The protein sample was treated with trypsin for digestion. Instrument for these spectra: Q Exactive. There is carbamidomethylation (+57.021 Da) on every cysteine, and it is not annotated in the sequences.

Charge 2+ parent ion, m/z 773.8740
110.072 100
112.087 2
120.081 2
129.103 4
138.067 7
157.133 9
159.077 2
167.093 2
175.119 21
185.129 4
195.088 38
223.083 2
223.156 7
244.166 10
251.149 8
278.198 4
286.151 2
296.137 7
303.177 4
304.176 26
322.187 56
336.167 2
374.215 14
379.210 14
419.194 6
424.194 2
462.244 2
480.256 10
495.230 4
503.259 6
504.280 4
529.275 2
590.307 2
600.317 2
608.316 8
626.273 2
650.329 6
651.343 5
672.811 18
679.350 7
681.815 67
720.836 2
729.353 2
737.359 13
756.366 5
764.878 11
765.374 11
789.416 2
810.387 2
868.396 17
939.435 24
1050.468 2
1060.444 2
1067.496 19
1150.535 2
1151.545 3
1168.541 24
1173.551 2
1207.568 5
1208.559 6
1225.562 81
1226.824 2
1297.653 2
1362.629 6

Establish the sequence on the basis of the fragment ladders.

The 2+ precursor ion, m/z 773.8740, has neutral mass 1545.733 Da.

y ladder from the C-terminus, baseline water + proton = 19.018:
y1 175.119: +156.101 = R
y2 303.177: +128.058 = Q
y3 374.215: +71.038 = A
y4 503.259: +129.044 = E
y5 650.329: +147.070 = F
y6 737.359: +87.030 = S
y7 868.396: +131.037 = M
y8 939.435: +71.039 = A
y9 1067.496: +128.061 = Q
y10 1168.541: +101.045 = T
y11 1225.562: +57.021 = G
y12 1362.629: +137.067 = H
Going from the last y ion to the whole peptide (MH+): 184.11 = a mass that would fit A + L/I

Reading the b ions from the N-terminus, with a proton (1.007) as the start:
b2 185.129: +184.122 = a mass that would fit A + L/I
b3 322.187: +137.058 = H
b4 379.210: +57.023 = G
b5 480.256: +101.046 = T
b6 608.316: +128.060 = Q
b7 679.350: +71.034 = A
b8 810.387: +131.037 = M

From these steps alone: <184.122>HGTQAMSFEAQR.

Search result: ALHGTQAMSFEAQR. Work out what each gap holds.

The gap of 184.122 is AL, calculated 184.121.
Peptide mass: 1545.736 Da (calculated).

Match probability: 99%
Fragment annotation: 110.07 [immonium H] | 1225.56 [y11] | 681.82 [y12(2+)] | 322.19 [b3] | 195.09 [int. HG] | 304.18 [b3-H2O] | 1168.54 [y10] | 939.44 [y8] | 175.12 [y1] | 1067.50 [y9] | 672.81 [y12-H2O(2+)] | 868.40 [y7] | 374.22 [y3] | 379.21 [b4] | 737.36 [y6] | 765.37 [precursor-H2O(2+)+i] | 764.88 [precursor-H2O(2+)] | 480.26 [b5] | 157.13 [a2] | 251.15 [int. LH] | 608.32 [b6] | 679.35 [b7] | 296.14 [int. HGT] | 223.16 [int. LH-CO] | 1362.63 [y12] | 650.33 [y5] | 503.26 [y4] | 185.13 [b2] | 303.18 [y2] | 1151.55 [y10-H2O+i] | 1150.54 [y10-H2O] | 462.24 [b5-H2O] | 1050.47 [y9-NH3] | 424.19 [int. HGTQ] | 590.31 [b6-H2O] | 167.09 [int. HG-CO] | 729.35 [y13-H2O(2+)] | 286.15 [y2-NH3] | 120.08 [immonium F] | 159.08 [int. GT] | 112.09 [immonium R-NH3] | 810.39 [b8]